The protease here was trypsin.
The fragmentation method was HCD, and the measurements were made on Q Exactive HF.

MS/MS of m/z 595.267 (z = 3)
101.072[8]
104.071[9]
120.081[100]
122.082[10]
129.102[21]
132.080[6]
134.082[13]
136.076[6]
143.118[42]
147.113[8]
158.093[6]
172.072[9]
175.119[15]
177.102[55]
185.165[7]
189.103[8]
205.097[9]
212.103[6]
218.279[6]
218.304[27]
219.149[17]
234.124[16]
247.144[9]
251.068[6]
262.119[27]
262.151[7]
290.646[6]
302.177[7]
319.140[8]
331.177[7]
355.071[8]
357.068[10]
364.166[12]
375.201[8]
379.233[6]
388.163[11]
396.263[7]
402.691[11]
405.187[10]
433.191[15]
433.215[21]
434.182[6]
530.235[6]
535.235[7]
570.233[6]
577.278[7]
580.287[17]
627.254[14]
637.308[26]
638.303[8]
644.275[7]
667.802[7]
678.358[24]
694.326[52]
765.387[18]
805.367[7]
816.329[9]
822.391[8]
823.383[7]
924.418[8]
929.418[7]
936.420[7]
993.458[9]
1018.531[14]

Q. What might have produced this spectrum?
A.
1. (cam)-FGGNPGGFGNQGGFGNSR, probability 85%

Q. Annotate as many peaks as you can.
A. {"imm(Q)": 101.07, "imm(F)": 120.08, "y1-NH3": 158.09, "int(GN)": 172.07, "y1": 175.12, "a1": 177.10, "b1": 205.10, "int(NP)": 212.10, "a2": 234.12, "b2": 262.12, "y2": 262.15, "y5^2+": 290.65, "b3": 319.14, "y8-H2O^2+": 402.69, "y4": 433.22, "b5": 530.24, "b6-NH3": 570.23, "y5": 580.29, "b7-NH3": 627.25, "y6": 637.31, "b7": 644.28, "y14-NH3^2+": 667.80, "y7": 694.33, "y8-NH3": 805.37, "y8": 822.39, "y9": 936.42, "y10": 993.46}

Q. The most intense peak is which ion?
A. The peak at m/z 120.081 belongs to imm(F), i.e. the immonium ion of phenylalanine.

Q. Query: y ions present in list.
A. y1, y2, y4, y5, y6, y7, y8, y9 and y10.

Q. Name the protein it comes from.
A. TAR DNA-binding protein 43 (TARDBP, Q13148), residues 276 to 293.

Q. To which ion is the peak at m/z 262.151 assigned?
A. At m/z 262.151 the ion is y2, which denotes the last 2 residues (SR), charge 1+.